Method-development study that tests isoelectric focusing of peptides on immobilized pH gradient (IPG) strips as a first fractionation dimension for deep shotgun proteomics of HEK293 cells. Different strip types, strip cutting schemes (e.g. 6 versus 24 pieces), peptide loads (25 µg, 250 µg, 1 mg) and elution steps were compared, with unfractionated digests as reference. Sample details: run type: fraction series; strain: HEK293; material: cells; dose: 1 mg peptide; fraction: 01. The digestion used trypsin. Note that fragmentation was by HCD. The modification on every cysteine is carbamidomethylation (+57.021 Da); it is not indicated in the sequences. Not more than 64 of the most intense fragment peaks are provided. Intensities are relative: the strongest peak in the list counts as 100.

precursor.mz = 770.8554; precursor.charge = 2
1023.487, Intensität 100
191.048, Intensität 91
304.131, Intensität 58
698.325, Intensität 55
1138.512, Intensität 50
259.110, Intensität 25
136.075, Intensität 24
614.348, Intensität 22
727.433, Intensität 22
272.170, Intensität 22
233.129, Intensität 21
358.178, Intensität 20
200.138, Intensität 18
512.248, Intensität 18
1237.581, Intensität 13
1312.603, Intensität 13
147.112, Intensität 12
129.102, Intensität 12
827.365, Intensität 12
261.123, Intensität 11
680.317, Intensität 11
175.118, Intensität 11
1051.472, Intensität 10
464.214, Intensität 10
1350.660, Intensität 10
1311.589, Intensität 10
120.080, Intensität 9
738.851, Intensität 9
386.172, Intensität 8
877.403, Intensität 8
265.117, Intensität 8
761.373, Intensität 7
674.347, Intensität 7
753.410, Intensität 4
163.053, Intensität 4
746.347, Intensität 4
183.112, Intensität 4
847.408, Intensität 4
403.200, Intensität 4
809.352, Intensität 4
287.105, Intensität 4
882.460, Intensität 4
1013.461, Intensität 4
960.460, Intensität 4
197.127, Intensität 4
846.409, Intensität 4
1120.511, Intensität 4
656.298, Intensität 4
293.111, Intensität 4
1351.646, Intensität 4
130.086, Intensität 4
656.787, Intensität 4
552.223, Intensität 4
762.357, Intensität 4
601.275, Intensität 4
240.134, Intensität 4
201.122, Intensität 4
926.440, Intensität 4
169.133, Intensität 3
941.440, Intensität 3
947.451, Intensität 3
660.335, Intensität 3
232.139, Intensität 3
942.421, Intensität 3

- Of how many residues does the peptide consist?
  The peptide is 13 residues long.

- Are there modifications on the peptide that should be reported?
  Yes, the following: carbamylation on the N-terminus and oxidation on M1.

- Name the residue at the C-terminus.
  Lysine (K)

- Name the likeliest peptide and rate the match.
  [Carbamyl]-M[Oxidation]IVDPVEPHGEMK
Assignment confidence: very strong, 99%

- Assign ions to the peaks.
  1023.49 -> y9, 191.05 -> b1, 304.13 -> b2, 698.33 -> y6, 1138.51 -> y10, 512.25 -> y9++, 1237.58 -> y11, 147.11 -> y1, 129.10 -> y1-H2O, 827.37 -> y7, 261.12 -> y2-NH3, 680.32 -> y6-H2O, 464.21 -> y4, 1350.66 -> y12, 163.05 -> a1, 403.20 -> b3, 809.35 -> y7-H2O, 197.13 -> PV internal, 1120.51 -> y10-H2O, 130.09 -> y1-NH3, 552.22 -> PHGEM internal, 601.28 -> y5, 240.13 -> b2-CH4SO, 926.44 -> y8, 169.13 -> PV-CO internal

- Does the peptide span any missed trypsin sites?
  Missed sites: 0.